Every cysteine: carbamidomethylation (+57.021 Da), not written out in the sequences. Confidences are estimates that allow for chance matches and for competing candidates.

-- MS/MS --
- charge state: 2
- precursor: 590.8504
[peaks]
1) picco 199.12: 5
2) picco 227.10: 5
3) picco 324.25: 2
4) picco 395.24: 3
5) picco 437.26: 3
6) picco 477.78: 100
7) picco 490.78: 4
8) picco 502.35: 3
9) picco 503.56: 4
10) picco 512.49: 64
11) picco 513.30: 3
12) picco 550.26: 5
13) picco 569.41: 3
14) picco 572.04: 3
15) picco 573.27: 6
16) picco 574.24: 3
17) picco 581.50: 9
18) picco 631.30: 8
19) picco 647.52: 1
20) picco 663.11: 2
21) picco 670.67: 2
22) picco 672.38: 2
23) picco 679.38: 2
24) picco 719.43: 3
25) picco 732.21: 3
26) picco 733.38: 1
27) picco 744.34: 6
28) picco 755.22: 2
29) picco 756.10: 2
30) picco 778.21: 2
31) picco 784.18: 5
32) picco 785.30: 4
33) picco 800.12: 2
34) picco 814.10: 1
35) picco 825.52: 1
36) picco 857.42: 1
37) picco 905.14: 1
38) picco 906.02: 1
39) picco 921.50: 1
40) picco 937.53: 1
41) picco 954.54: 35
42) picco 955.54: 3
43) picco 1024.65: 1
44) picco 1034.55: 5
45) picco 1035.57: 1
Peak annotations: 502.35 y4, 631.30 y5 +E, 744.34 y6 +L, 954.54 y8 +PL, 477.78 y8^2+, 227.10 b2 +(+26.02)-SL, 437.26 b4 +PL, 550.26 b5 +L, 679.38 b6 +E, 921.50 b8 +NQ, 1034.55 b9 +I, 199.12 a2, 581.50 prec-H2O^2+, 955.54 y8 M+1, 1035.57 b9 M+1
First choice: (+26.02)-SLPLLENQIK
Confidence: 80%

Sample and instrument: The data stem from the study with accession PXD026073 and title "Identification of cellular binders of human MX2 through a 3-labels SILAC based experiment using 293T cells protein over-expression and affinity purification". Derived from Homo sapiens. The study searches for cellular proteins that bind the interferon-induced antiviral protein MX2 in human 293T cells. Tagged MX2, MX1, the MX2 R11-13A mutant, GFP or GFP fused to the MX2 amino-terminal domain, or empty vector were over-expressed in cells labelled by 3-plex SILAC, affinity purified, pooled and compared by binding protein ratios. Recorded for this sample: strain: 293T; material: cell lysate; extract: streptavidin affinity purification. Proteins were cut into peptides with trypsin. MS instrument: LTQ Orbitrap Velos. The fragment scans are low resolution (about ±0.5 m/z).